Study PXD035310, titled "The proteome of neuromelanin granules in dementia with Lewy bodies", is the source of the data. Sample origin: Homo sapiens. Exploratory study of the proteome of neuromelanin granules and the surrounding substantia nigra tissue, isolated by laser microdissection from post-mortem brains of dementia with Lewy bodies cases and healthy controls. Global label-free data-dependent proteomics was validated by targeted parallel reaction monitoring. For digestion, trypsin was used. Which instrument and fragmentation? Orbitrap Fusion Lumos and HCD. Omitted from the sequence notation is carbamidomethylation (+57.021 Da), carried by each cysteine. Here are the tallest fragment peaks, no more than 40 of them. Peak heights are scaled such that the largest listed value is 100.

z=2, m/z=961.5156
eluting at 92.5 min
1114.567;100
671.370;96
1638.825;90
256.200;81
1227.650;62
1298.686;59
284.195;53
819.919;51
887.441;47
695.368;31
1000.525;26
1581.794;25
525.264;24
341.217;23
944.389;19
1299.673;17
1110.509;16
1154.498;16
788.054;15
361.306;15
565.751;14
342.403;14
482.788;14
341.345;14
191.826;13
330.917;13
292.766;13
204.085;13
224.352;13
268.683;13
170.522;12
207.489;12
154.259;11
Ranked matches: no reliable match
Precursor neutral mass: 1921.017 Da